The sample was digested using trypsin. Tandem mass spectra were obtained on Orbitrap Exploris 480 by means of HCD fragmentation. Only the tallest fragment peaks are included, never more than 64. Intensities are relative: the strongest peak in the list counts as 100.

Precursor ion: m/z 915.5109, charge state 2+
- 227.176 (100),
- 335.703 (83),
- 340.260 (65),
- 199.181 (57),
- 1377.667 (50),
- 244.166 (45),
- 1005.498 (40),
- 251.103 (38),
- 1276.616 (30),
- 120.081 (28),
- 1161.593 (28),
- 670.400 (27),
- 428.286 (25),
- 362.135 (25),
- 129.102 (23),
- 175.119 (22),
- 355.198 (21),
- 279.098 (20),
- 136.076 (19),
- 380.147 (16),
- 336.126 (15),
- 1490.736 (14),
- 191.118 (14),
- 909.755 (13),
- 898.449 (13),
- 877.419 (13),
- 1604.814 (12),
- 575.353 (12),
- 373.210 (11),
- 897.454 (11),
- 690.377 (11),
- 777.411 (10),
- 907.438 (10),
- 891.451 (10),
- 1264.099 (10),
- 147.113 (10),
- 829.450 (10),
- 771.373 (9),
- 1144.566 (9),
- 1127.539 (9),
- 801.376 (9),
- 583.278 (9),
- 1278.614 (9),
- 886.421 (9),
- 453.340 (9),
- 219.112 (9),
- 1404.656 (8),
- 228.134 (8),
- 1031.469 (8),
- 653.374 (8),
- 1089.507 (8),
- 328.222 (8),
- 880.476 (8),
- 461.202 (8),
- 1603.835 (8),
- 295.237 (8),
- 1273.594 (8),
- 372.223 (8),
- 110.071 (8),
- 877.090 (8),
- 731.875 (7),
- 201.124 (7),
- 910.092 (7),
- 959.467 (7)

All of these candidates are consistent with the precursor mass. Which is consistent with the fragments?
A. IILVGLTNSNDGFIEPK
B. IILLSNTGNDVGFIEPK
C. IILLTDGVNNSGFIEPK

Chosen: C (IILLTDGVNNSGFIEPK). Matches (b and y ions) = 8 for A, 10 for B and 15 for C.

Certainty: 99%
Fragment assignments: 120.081 (Imm-F); 129.102 (y_1-H2O); 147.113 (y_1); 199.181 (a_2); 227.176 (b_2); 244.166 (y_2); 328.222 (internal LLT); 340.260 (b_3); 355.198 (y_3-H2O); 373.210 (y_3); 453.340 (b_4); 690.377 (y_6); 777.411 (y_7); 891.451 (y_8); 1005.498 (y_9); 1144.566 (y_11-NH3); 1161.593 (y_11); 1276.616 (y_12); 1377.667 (y_13); 1490.736 (y_14); 1603.835 (y_15)